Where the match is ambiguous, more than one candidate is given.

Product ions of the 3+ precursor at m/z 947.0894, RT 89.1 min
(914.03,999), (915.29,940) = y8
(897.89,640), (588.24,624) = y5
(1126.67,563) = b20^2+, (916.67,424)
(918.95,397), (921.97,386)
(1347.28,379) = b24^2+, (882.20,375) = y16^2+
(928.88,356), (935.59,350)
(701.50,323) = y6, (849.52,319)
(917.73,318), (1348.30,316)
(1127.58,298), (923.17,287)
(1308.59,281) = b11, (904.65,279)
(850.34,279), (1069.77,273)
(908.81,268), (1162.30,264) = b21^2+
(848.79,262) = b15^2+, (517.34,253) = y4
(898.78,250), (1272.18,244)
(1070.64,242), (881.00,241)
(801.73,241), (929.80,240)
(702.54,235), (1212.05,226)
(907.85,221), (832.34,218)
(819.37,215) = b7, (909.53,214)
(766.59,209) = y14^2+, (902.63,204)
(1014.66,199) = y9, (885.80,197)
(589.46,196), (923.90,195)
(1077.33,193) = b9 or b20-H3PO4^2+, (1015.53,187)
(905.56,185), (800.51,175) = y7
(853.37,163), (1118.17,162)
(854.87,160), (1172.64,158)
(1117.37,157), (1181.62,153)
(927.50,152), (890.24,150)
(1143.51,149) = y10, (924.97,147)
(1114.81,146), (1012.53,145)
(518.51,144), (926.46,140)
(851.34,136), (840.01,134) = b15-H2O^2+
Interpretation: ALLT[Phospho]PQDEEC[Carbamidomethyl]ADGDTEVDVIAEQLK, 99%
Modifications: phosphorylation on T4 and carbamidomethylation on C10
Chemical formula: C115H188N29O50PS
Mass error: -1.9 ppm
Bonds covered: 11 of 24
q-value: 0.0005
Source protein: DmX-like protein 2 (Dmxl2, Q8BPN8)
Location: 2014-2038
Observed mass: 2838.246 Da
Order taken from the database: A1-D7, C10-A11, D12-T15, E22-L24

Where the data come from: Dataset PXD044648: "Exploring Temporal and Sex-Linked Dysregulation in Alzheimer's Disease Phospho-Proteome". organism=Mus musculus. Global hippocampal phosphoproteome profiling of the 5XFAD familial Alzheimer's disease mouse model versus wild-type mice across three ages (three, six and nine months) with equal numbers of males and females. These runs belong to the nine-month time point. Sample conditions: material: hippocampus; time: 9 months of age; extract: TiO2-enriched phosphopeptides. The sample was digested using trypsin. Instrument and fragmentation method: LTQ Orbitrap Elite, CID. MS2 resolution: low (0.5 m/z tolerance).